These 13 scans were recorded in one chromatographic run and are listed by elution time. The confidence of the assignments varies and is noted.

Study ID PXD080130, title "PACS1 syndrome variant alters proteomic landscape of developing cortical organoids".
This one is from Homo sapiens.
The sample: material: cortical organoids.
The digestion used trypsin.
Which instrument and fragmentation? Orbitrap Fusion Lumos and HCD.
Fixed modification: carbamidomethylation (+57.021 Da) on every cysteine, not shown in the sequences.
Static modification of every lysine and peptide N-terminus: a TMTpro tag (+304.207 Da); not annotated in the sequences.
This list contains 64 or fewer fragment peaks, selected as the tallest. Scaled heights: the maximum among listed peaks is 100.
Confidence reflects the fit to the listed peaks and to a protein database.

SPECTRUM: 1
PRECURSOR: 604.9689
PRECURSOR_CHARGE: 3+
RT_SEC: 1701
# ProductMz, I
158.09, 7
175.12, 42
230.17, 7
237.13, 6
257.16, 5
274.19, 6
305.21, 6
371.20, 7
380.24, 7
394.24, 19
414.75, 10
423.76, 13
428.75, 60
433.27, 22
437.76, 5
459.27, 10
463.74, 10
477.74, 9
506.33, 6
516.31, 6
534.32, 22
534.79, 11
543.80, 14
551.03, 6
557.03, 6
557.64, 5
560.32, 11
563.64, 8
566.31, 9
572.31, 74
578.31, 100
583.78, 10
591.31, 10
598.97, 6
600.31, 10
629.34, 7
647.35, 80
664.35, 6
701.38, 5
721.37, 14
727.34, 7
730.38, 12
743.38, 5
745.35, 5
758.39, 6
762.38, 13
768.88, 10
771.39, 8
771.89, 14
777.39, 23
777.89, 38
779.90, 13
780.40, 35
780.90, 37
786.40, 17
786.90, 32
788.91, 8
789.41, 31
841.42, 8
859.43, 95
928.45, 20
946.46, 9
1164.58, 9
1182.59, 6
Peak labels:
- 175.12: y1 +R
- 274.19: y2 +V
- 459.27: y4 +AN
- 560.32: y5 +T
- 647.35: y6 +S
- 762.38: y7 +D
- 859.43: y8 +P
- 433.27: b1 +Q
- 534.32: b2 +T
- 394.24: b4++ +PR
- 477.74: b5++ +S[Phospho]
- 583.78: b7++ +PD
- 158.09: y1-NH3
- 257.16: y2-NH3
- 371.20: y3-NH3
- 629.34: y6-H2O
- 745.35: y7-NH3
- 841.42: y8-H2O
- 928.45: y9-H3PO4
- 591.31: y11-H3PO4++
- 516.31: b2-H2O
- 428.75: b5-H3PO4++
- 534.79: b7-H3PO4++
- 578.31: b8-H3PO4++
- 664.35: b10-H3PO4++
- 721.37: b11-H3PO4++
- 506.33: a2
- 572.31: precursor-H3PO4+++
- 598.97: precursor-H2O+++
- 305.21: cleaved tag
Peptide candidates: {"QTPRS[Phospho]PDSTANVR": "99%"}
Chemical formula: C65[13C]7H123N22[15N]2O28P; Calculated mass: 1811.8852 Da; Intensity explained: 61%

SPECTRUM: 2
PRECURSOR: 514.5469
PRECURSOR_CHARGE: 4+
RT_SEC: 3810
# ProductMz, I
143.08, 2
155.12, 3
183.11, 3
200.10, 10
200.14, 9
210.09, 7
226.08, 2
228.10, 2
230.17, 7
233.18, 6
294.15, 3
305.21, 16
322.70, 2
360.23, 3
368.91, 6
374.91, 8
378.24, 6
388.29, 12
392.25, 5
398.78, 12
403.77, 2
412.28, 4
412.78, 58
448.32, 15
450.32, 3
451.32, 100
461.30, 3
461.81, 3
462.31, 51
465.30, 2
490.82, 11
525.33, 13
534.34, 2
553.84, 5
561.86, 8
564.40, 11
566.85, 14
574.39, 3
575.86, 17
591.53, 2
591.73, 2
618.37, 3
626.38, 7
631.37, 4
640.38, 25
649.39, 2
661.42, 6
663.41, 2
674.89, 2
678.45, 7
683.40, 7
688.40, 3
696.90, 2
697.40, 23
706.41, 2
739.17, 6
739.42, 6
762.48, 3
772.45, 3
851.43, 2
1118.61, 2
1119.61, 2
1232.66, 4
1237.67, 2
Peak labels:
- 451.32: y1 +K
- 564.40: y2 +I
- 678.45: y3 +N
- 392.25: b1 +S
- 412.78: b2++ +K
- 462.31: b3++ +V
- 490.82: b4++ +G
- 661.42: y3-NH3
- 403.77: b2-H2O++
- 525.33: b5-H3PO4++
- 575.86: b6-H3PO4++
- 640.38: b7-H3PO4++
- 697.40: b8-H3PO4++
- 305.21: cleaved tag
Peptide candidates: {"SKVGS[Phospho]TENIK": "75%", "SKVGST[Phospho]ENIK": "25%"}
Too few site-determining ions to place the modification firmly.
Source protein: Microtubule-associated protein 4 (MAP4, P27816)

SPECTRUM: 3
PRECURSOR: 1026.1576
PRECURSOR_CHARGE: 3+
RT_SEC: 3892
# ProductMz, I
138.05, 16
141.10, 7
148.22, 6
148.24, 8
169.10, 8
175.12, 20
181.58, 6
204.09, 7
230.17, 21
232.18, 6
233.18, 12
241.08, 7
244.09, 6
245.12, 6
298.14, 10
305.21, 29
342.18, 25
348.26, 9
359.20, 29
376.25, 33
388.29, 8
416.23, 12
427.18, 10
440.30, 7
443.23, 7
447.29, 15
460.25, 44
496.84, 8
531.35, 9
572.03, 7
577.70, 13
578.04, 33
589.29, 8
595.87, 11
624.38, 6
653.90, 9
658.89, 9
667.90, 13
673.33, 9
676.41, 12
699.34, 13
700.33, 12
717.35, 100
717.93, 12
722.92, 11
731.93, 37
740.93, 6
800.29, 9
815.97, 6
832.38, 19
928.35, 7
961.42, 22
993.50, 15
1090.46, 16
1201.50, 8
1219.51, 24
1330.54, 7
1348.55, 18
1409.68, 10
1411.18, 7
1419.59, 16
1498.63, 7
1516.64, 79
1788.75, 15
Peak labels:
- 175.12: y1 +R
- 359.20: y3 +PS
- 460.25: y4 +T
- 589.29: y5 +E
- 717.35: y6 +Q
- 832.38: y7 +D
- 961.42: y8 +E
- 1090.46: y9 +E
- 1219.51: y10 +E
- 1348.55: y11 +E
- 1419.59: y12 +A
- 1516.64: y13 +P
- 1788.75: y16 +GSQ
- 376.25: b1 +A
- 447.29: b2 +A
- 440.30: b3++ +K
- 496.84: b4++ +L
- 245.12: y2-NH3
- 342.18: y3-NH3
- 443.23: y4-NH3
- 699.34: y6-H2O
- 700.33: y6-NH3
- 1201.50: y10-H2O
- 1330.54: y11-H2O
- 1498.63: y13-H2O
- 531.35: b5-H3PO4++
- 595.87: b6-H3PO4++
- 624.38: b7-H3PO4++
- 667.90: b8-H3PO4++
- 731.93: b9-H3PO4++
- 815.97: b11-H3PO4++
- 348.26: a1
- 993.50: precursor-H3PO4+++
- 141.10: int PA-CO
- 169.10: int PA
- 244.09: int DQ
- 298.14: int PAE
- 427.18: int PAEE
- 305.21: cleaved tag
Peptide candidates: {"AAKLS[Phospho]EGSQPAEEEEDQETPSR": "99%"}
Chemical formula: C112[13C]14H205N30[15N]4O52P; Calculated mass: 3075.4531 Da; Intensity explained: 74%; Source protein: Apoptotic chromatin condensation inducer in the nucleus (ACIN1, Q9UKV3)

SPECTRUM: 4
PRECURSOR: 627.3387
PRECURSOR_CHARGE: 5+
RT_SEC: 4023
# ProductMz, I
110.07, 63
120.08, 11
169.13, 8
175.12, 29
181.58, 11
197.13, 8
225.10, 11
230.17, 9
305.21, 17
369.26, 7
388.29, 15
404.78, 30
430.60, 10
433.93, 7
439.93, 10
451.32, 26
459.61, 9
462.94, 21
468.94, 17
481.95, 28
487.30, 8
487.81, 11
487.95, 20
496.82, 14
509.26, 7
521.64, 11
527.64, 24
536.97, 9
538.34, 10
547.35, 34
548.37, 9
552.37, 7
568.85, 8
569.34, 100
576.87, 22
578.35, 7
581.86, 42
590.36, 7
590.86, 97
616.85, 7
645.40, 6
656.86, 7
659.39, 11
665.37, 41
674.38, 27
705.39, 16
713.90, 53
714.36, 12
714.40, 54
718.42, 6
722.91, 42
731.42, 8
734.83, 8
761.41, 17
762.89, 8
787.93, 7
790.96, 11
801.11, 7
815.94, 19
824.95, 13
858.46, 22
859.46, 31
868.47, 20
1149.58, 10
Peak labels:
- 175.12: y1 +R
- 569.34: y5
- 714.36: y13++
- 762.89: y14++ +P
- 369.26: b1++ +K
- 404.78: b2++ +A
- 496.82: b4++ +PS
- 547.35: b5++ +T
- 590.86: b6++ +S
- 659.39: b7++ +H
- 439.93: b7+++
- 468.94: b8+++ +S
- 731.42: b9++ +G
- 487.95: b9+++
- 536.97: b10+++ +F
- 616.85: y12-H3PO4++
- 665.37: y13-H3PO4++
- 713.90: y14-H3PO4++
- 815.94: y16-H3PO4++
- 859.46: y17-H3PO4++
- 538.34: b5-H2O++
- 581.86: b6-H2O++
- 722.91: b9-NH3++
- 169.13: int PV-CO
- 197.13: int PV
- 225.10: int SH
- 110.07: imm(H)
- 120.08: imm(F)
- 305.21: cleaved tag
- 714.40: y14-H3PO4++ M+1
Peptide candidates: {"KAPSTSHSGFPPVANGPRS[Phospho]PPSLR": "99%"}
Chemical formula: C123[13C]14H221N36[15N]4O41P; Calculated mass: 3131.6527 Da; Intensity explained: 66%; Source protein: Microtubule-associated protein 1S (MAP1S, Q66K74)

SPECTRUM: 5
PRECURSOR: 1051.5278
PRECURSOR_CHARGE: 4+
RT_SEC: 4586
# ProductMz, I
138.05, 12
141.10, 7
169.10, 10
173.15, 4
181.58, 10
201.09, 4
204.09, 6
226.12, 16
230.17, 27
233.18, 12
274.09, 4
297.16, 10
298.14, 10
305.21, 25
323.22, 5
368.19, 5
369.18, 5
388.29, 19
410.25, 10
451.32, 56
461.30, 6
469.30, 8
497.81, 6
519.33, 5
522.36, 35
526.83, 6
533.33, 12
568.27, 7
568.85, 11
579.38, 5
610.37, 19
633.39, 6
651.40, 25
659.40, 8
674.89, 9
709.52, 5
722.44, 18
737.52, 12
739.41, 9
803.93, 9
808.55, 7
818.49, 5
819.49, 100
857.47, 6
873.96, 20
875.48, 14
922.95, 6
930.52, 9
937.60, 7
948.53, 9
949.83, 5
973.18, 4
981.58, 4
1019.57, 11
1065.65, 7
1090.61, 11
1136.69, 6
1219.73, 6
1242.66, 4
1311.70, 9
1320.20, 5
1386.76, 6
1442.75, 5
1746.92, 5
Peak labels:
- 451.32: y1 +K
- 522.36: y2 +A
- 651.40: y3 +E
- 722.44: y4 +A
- 819.49: y5 +P
- 410.25: y5++
- 948.53: y6 +E
- 1019.57: y7 +A
- 1090.61: y8 +A
- 1386.76: y11 +PQA
- 737.52: b1 +K
- 808.55: b2 +A
- 937.60: b3 +E
- 469.30: b3++
- 497.81: b4++ +G
- 1065.65: b5 +A
- 533.33: b5++
- 1136.69: b6 +A
- 568.85: b6++
- 633.39: y3-H2O
- 930.52: y6-H2O
- 1219.73: b7-H3PO4
- 610.37: b7-H3PO4++
- 674.89: b8-H3PO4++
- 739.41: b9-H3PO4++
- 803.93: b10-H3PO4++
- 922.95: b12-H3PO4++
- 709.52: a1
- 141.10: int PA-CO
- 169.10: int PA
- 201.09: int AE
- 226.12: int PQ
- 297.16: int PQA
- 298.14: int AEP
- 368.19: int PQAA
- 369.18: int AAEP
- 568.27: int PQAAAE
- 659.40: int PKE
- 875.48: int PKESE
- 305.21: cleaved tag
Peptide candidates: {"KAEGAAT[Phospho]EEEGT[Phospho]PKESEPQAAAEPAEAK": "90%", "KAEGAAT[Phospho]EEEGTPKES[Phospho]EPQAAAEPAEAK": "5%"}
Too few site-determining ions to place the modification firmly.
Chemical formula: C149[13C]28H290N36[15N]8O67P2; Calculated mass: 4202.0815 Da; Intensity explained: 74%; Source protein: Brain acid soluble protein 1 (BASP1, P80723)

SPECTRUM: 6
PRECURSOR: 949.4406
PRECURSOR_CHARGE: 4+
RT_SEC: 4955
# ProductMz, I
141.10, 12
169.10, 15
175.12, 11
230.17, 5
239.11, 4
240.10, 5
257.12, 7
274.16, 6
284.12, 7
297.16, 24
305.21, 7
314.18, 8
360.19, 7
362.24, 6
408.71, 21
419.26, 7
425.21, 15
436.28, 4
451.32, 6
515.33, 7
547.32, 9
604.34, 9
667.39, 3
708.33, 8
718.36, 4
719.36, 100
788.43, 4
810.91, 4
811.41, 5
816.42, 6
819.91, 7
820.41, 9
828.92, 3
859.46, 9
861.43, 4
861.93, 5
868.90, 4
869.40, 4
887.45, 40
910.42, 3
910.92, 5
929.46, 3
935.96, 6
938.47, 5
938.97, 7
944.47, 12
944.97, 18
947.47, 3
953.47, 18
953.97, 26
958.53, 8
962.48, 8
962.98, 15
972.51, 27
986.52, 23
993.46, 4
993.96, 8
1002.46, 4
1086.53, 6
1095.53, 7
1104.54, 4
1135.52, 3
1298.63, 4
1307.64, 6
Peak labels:
- 175.12: y1 +R
- 515.33: y4 +QLV
- 788.43: y7 +GSE
- 972.51: y9 +PS
- 868.90: y15++
- 362.24: b1 +G
- 419.26: b2 +G
- 547.32: b3 +Q
- 604.34: b4 +G
- 719.36: b5 +D
- 816.42: b6 +P
- 887.45: b7 +A
- 986.52: b8 +V
- 819.91: y15-H3PO4++
- 910.42: y16-H3PO4++
- 1002.46: y18-H3PO4++
- 859.46: a7
- 958.53: a8
- 141.10: int PA-CO
- 169.10: int PA
- 257.12: int QQ
- 284.12: int DPA
- 297.16: int PAQ
- 425.21: int PAQQ
- 305.21: cleaved tag
- 820.41: y15-H3PO4++ M+1
- 869.40: y15++ M+1
- 910.92: y16-H3PO4++ M+1
Peptide candidates: {"GGQGDPAVPAQQPADPST[Phospho]PERQSS[Phospho]PSGSEQLVR": "75%", "GGQGDPAVPAQQPADPST[Phospho]PERQS[Phospho]SPSGSEQLVR": "10%"}
Too few site-determining ions to place the modification firmly.
Source protein: Zinc finger protein 185 (ZNF185, O15231)

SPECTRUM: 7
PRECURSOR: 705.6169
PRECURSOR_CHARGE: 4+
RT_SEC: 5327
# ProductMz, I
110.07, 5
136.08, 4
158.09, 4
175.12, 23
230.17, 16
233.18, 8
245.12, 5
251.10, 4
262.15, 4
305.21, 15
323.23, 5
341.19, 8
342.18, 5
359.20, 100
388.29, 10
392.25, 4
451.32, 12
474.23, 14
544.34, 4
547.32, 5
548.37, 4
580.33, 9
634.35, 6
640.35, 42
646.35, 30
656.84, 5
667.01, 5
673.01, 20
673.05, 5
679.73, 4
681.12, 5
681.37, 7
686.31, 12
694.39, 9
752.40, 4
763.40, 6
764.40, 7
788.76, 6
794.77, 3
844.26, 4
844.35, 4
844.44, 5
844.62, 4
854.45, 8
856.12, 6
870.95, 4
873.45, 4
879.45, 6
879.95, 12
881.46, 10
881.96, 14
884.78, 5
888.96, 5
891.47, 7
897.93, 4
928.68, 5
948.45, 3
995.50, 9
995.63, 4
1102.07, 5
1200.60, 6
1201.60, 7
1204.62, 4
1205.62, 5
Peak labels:
- 175.12: y1 +R
- 262.15: y2 +S
- 359.20: y3 +P
- 474.23: y4 +D
- 686.31: y6 +PD
- 392.25: b1 +S
- 580.33: b5++
- 694.39: b7++ +LD
- 158.09: y1-NH3
- 245.12: y2-NH3
- 341.19: y3-H2O
- 342.18: y3-NH3
- 681.12: precursor-H3PO4++++
- 136.08: imm(Y)
- 305.21: cleaved tag
- 681.37: precursor-H3PO4++++ M+1
Peptide candidates: {"SGKYDLDFKS[Phospho]PDDPSR": "99%"}
Chemical formula: C103[13C]21H195N24[15N]6O41P; Calculated mass: 2818.4360 Da; Intensity explained: 38%; Source protein: Alpha-enolase (ENO1, P06733)

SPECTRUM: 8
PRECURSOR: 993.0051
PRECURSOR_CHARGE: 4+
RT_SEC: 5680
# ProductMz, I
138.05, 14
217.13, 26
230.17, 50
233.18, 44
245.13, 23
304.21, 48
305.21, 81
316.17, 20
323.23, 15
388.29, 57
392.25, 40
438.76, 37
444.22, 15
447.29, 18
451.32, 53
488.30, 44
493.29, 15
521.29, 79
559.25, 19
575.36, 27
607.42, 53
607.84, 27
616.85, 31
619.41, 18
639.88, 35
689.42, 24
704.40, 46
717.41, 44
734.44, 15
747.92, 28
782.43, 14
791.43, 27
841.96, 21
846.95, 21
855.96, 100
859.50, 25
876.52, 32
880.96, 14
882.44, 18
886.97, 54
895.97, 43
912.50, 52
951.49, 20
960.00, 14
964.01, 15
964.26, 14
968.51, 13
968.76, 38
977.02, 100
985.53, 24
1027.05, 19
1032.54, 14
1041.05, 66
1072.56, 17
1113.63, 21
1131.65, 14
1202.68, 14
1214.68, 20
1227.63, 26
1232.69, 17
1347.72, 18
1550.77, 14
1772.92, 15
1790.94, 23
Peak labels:
- 451.32: y1 +K
- 607.42: y2 +R
- 304.21: y2++
- 876.52: y5 +GPD
- 438.76: y5++
- 488.30: y6++ +V
- 444.22: y9+++ +TSS[Phospho]
- 392.25: b1 +S
- 521.29: b2 +E
- 717.41: b4 +PV
- 575.36: b5++ +K
- 639.88: b6++ +E
- 704.40: b7++ +E
- 747.92: b8++ +S
- 791.43: b9++ +S
- 855.96: b10++ +E
- 912.50: b11++ +L
- 977.02: b12++ +E
- 1041.05: b13++ +Q
- 859.50: y5-NH3
- 1131.65: y8-H3PO4
- 1232.69: y9-H3PO4
- 616.85: y9-H3PO4++
- 1347.72: y10-H3PO4
- 1790.94: y14-H3PO4
- 895.97: y14-H3PO4++
- 960.00: y15-H3PO4++
- 782.43: b9-H2O++
- 846.95: b10-H2O++
- 1032.54: b13-NH3++
- 493.29: a2
- 689.42: a4
- 968.51: precursor-H3PO4++++
- 217.13: int PF-CO
- 245.13: int PF
- 316.17: int PFA
- 559.25: int PFAQD
- 305.21: cleaved tag
- 968.76: precursor-H3PO4++++ M+1
Peptide candidates: {"SEPVKEESSELEQPFAQDTSS[Phospho]VGPDRK": "45%", "SEPVKEESSELEQPFAQDTS[Phospho]SVGPDRK": "45%", "SEPVKEESSELEQPFAQDT[Phospho]SSVGPDRK": "5%"}
Too few site-determining ions to place the modification firmly.

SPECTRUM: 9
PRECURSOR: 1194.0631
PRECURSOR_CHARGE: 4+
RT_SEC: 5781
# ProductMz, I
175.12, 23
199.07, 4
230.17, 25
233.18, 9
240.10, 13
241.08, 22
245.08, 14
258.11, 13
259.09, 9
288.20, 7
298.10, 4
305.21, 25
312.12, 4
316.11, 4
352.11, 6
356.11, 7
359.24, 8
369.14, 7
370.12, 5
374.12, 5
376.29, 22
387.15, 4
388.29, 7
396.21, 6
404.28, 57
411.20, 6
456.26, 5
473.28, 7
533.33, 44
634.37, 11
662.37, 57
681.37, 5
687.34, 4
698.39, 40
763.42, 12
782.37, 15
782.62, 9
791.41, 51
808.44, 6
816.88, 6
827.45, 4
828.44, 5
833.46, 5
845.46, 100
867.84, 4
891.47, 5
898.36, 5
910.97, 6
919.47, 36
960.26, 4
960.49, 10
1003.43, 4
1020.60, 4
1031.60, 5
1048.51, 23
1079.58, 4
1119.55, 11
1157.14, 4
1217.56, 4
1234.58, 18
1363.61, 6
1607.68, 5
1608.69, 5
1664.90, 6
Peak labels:
- 175.12: y1 +R
- 288.20: y2 +I
- 359.24: y3 +A
- 473.28: y4 +N
- 698.39: y6 +PQ
- 845.46: y7 +F
- 960.49: y8 +D
- 1664.90: y12
- 1157.14: y15++ +SKE
- 404.28: b1 +V
- 533.33: b2 +E
- 662.37: b3 +E
- 791.41: b4 +E
- 919.47: b5 +Q
- 1048.51: b6 +E
- 1119.55: b7 +A
- 1234.58: b8 +D
- 1363.61: b9 +E
- 1607.68: b11 +ED
- 456.26: y4-NH3
- 681.37: y6-NH3
- 828.44: y7-NH3
- 1217.56: b8-NH3
- 376.29: a1
- 634.37: a3
- 763.42: a4
- 891.47: a5
- 240.10: int EQ-H2O
- 241.08: int EE-H2O
- 245.08: int DE
- 258.11: int EQ
- 259.09: int EE
- 298.10: int EAD-H2O
- 316.11: int EAD
- 356.11: int DEE-H2O
- 369.14: int EEQ-H2O
- 374.12: int DEE
- 387.15: int EEQ
- 411.20: int PQNA
- 305.21: cleaved tag
- 1608.69: b11 M+1
Peptide candidates: {"VEEEQEADEEDVS[Phospho]EEEAESKEGTNKDFPQNAIR": "75%", "VEEEQEADEEDVSEEEAES[Phospho]KEGTNKDFPQNAIR": "20%"}
Too few site-determining ions to place the modification firmly.
Source protein: Thioredoxin-related transmembrane protein 1 (TMX1, Q9H3N1)

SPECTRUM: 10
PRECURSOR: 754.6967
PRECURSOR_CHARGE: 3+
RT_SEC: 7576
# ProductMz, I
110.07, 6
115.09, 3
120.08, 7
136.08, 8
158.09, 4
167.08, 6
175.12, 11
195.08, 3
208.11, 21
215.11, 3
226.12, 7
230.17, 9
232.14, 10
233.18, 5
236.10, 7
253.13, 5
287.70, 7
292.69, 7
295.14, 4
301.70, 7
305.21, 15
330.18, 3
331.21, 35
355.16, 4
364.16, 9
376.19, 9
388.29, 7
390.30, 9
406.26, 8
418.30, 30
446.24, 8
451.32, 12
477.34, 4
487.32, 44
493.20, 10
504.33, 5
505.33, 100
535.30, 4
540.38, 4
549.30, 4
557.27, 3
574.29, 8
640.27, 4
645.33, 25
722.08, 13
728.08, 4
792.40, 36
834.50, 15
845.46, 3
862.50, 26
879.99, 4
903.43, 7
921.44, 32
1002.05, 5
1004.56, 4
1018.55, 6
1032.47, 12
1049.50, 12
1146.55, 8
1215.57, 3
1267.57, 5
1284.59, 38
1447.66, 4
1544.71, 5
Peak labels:
- 175.12: y1 +R
- 232.14: y2 +G
- 331.21: y3 +V
- 446.24: y4 +D
- 574.29: y5 +Q
- 645.33: y6 +A
- 792.40: y7 +F
- 921.44: y8 +E
- 1049.50: y9 +Q
- 1146.55: y10 +P
- 418.30: b1 +L
- 505.33: b2 +S
- 862.50: b5 +PPY
- 158.09: y1-NH3
- 215.11: y2-NH3
- 557.27: y5-NH3
- 903.43: y8-H2O
- 1032.47: y9-NH3
- 1215.57: y11-H3PO4
- 487.32: b2-H2O
- 1018.55: b7-H3PO4
- 390.30: a1
- 477.34: a2
- 834.50: a5
- 226.12: int PQ
- 355.16: int PQE
- 120.08: imm(F)
- 136.08: imm(Y)
- 305.21: cleaved tag
Peptide candidates: {"LSPPYSS[Phospho]PQEFAQDVGR": "85%", "LSPPYS[Phospho]SPQEFAQDVGR": "10%"}
Too few site-determining ions to place the modification firmly.
Chemical formula: C91[13C]7H150N23[15N]2O34P; Calculated mass: 2261.0690 Da; Intensity explained: 66%; Source protein: Transcription intermediary factor 1-beta (TRIM28, Q13263)

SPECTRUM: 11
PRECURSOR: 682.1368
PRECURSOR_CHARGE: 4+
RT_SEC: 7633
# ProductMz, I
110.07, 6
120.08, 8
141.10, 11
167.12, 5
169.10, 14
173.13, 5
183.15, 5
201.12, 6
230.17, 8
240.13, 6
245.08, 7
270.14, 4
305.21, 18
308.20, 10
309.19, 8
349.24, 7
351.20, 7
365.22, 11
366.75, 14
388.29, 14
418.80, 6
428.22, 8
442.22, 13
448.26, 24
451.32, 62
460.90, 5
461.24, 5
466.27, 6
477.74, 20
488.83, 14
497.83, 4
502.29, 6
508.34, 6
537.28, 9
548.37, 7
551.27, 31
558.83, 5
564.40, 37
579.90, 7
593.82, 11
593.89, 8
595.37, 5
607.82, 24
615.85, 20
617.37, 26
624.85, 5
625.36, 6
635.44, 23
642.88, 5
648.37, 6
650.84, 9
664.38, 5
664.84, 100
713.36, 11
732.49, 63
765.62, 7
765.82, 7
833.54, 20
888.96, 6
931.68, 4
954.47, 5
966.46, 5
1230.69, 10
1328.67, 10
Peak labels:
- 451.32: y1 +K
- 564.40: y2 +L
- 635.44: y3 +A
- 732.49: y4 +P
- 366.75: y4++
- 833.54: y5 +T
- 442.22: b5++
- 954.47: b6 +A
- 477.74: b6++
- 551.27: b7++ +F
- 607.82: b8++ +I
- 1328.67: b9 +N
- 664.84: b9++
- 713.36: b10++ +P
- 617.37: b3-H3PO4
- 309.19: b3-H3PO4++
- 502.29: b7-H3PO4++
- 558.83: b8-H3PO4++
- 1230.69: b9-H3PO4
- 615.85: b9-H3PO4++
- 664.38: b10-H3PO4++
- 888.96: b14-NH3++
- 141.10: int PA-CO
- 169.10: int PA
- 173.13: int TV-CO
- 201.12: int TV
- 240.13: int PAA
- 270.14: int TPA
- 308.20: int PPI
- 365.22: int PPIG
- 466.27: int PPIGT
- 120.08: imm(F)
- 305.21: cleaved tag
Peptide candidates: {"RSS[Phospho]PAAFINPPIGTVTPALK": "85%", "RS[Phospho]SPAAFINPPIGTVTPALK": "15%"}
Too few site-determining ions to place the modification firmly.
Chemical formula: C109[13C]14H204N27[15N]4O35P; Calculated mass: 2724.5225 Da; Intensity explained: 72%; Source protein: Polymerase delta-interacting protein 3 (POLDIP3, Q9BY77)

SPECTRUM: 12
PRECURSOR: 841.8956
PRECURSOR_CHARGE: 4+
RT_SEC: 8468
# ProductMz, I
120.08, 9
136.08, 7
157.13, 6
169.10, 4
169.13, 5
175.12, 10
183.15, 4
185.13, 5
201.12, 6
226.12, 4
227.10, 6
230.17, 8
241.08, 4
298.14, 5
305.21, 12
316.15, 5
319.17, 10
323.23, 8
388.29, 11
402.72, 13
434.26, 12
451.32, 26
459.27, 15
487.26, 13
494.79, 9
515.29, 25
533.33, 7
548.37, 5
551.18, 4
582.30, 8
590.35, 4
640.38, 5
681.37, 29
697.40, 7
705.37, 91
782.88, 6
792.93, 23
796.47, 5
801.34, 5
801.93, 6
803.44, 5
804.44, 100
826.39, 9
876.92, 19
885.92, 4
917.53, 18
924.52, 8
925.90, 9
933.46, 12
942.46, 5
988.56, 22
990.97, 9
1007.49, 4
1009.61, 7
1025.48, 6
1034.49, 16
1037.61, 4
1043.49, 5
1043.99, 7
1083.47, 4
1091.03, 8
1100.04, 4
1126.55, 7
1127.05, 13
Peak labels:
- 175.12: y1 +R
- 319.17: y3 +GS
- 515.29: y5 +PV
- 434.26: b1 +E
- 533.33: b2 +V
- 590.35: b3 +G
- 705.37: b4 +D
- 804.44: b5 +V
- 917.53: b6 +I
- 988.56: b7 +A
- 681.37: y7-H3PO4
- 885.92: y18-H3PO4++
- 925.90: y18-H2O++
- 942.46: y19-H3PO4++
- 1083.47: y21-H3PO4++
- 157.13: int IA-CO
- 185.13: int IA
- 227.10: int EP
- 305.21: cleaved tag
Peptide candidates: {"EVGDVIALS[Phospho]DITSSGAADRSQEPS[Phospho]PVGSR": "75%", "EVGDVIALSDITS[Phospho]SGAADRSQEPS[Phospho]PVGSR": "5%", "EVGDVIALSDITSS[Phospho]GAADRSQEPS[Phospho]PVGSR": "5%"}
Too few site-determining ions to place the modification firmly.
Source protein: Protein Aster-A (GRAMD1A, Q96CP6)

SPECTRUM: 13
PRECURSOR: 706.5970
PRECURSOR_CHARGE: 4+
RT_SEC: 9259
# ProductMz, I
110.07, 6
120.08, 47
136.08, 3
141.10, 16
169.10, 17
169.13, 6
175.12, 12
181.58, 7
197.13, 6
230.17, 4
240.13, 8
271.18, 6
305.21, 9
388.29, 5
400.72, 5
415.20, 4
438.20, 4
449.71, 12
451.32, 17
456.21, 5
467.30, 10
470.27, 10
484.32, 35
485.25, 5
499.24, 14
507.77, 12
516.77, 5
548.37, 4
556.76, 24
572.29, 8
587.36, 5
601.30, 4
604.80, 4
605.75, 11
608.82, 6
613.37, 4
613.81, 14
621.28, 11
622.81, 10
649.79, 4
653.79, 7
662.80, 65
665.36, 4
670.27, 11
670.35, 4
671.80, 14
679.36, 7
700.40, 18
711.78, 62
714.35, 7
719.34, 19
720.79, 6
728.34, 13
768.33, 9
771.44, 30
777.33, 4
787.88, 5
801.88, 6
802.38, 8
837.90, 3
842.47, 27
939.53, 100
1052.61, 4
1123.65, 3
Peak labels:
- 175.12: y1 +R
- 484.32: y4 +PVI
- 613.37: y5 +E
- 700.40: y6 +S
- 771.44: y7 +A
- 842.47: y8 +A
- 939.53: y9 +P
- 470.27: y9++
- 1052.61: y10 +L
- 1123.65: y11 +A
- 415.20: b5++
- 605.75: b8++ +S[Phospho]VD
- 670.27: b9++ +E
- 720.79: b10++ +T
- 777.33: b11++ +L
- 271.18: y2-NH3
- 467.30: y4-NH3
- 587.36: b3-H3PO4
- 449.71: b6-H3PO4++
- 499.24: b7-H3PO4++
- 556.76: b8-H3PO4++
- 621.28: b9-H3PO4++
- 671.80: b10-H3PO4++
- 711.78: b10-H2O++
- 728.34: b11-H3PO4++
- 768.33: b11-H2O++
- 801.88: b12-H3PO4++
- 141.10: int PA-CO
- 169.10: int PA
- 169.13: int PV-CO
- 197.13: int PV
- 240.13: int PAA
- 456.21: int PAASE
- 120.08: imm(F)
- 305.21: cleaved tag
- 802.38: b12-H3PO4++ M+1
Peptide candidates: {"RGS[Phospho]SGS[Phospho]VDETLFALPAASEPVIR": "55%", "RGSS[Phospho]GS[Phospho]VDETLFALPAASEPVIR": "30%", "RGS[Phospho]S[Phospho]GSVDETLFALPAASEPVIR": "10%"}
Too few site-determining ions to place the modification firmly.
Source protein: Reticulon-4 (RTN4, Q9NQC3)